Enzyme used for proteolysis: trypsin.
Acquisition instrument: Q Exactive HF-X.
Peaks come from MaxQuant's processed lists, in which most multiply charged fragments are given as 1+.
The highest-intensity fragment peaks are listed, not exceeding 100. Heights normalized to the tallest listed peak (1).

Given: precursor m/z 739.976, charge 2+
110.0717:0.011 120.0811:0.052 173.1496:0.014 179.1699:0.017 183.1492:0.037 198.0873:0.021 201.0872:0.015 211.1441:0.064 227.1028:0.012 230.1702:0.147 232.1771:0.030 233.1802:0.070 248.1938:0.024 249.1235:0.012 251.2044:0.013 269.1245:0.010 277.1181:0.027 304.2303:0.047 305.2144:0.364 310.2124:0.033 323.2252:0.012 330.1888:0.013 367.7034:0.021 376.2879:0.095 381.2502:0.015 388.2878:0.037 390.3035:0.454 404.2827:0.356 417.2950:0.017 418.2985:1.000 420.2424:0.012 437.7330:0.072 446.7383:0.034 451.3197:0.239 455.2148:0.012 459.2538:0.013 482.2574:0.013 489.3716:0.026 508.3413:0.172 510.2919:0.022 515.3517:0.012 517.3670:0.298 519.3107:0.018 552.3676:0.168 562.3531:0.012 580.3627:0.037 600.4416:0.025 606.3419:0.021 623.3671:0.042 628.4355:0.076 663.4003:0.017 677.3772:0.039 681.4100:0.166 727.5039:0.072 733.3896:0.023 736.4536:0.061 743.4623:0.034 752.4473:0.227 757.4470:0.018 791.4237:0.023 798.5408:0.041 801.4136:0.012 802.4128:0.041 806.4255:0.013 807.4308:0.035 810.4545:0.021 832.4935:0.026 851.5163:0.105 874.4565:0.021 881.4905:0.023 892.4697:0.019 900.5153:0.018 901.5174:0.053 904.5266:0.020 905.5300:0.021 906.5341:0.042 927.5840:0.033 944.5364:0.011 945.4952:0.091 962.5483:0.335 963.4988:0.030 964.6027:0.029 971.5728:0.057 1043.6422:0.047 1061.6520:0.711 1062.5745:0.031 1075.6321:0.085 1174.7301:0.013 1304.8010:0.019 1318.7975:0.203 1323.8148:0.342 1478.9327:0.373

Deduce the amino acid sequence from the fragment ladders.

The precursor is at m/z 739.976, its charge is 2+, and its neutral mass is 1477.937 Da.

The y-ion series, read from the C-terminus, with a start of 19.018 (water plus a proton):
y1 451.3197: +432.3019 = K(+304.21)
y2 552.3676: +101.0479 = T
y3 681.4100: +129.0424 = E
y4 752.4473: +71.0373 = A
y5 851.5163: +99.0690 = V
y6 964.6027: +113.0864 = L/I
y7 1061.6520: +97.0493 = P
Gap from the last y ion to MH+: 417.29 = L/I with the terminal +304.21

b ions read from the N-terminal end; the starting point is a proton (1.007):
b1 418.2985: +417.2912 = L/I with the terminal +304.21
b2 515.3517: +97.0532 = P
b3 628.4355: +113.0838 = L/I
b4 727.5039: +99.0684 = V
b5 798.5408: +71.0369 = A
b6 927.5840: +129.0432 = E
Remaining mass between the last b ion and MH+ - H2O: 533.35 = perhaps K(+304.21) + T (order unknown)

The spectrum matches [+304.2071]-IPLVAETK[+304.2071], whose calculated mass is 1477.937 Da. These steps cannot tell L from I.

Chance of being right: 99%
Annotation: 183.1492: internal PL-CO, 201.0872: internal AE, 211.1441: internal PL, 305.2144: tag ion, 310.2124: internal PLV, 381.2502: internal PLVA, 390.3035: a1, 418.2985: b1, 451.3197: y1, 510.2919: internal PLVAE, 515.3517: b2, 552.3676: y2, 600.4416: a3, 628.4355: b3, 663.4003: y3-H2O, 681.4100: y3, 727.5039: b4, 752.4473: y4, 798.5408: b5, 851.5163: y5, 927.5840: b6, 964.6027: y6, 1043.6422: y7-H2O, 1061.6520: y7, 1478.9327: precursor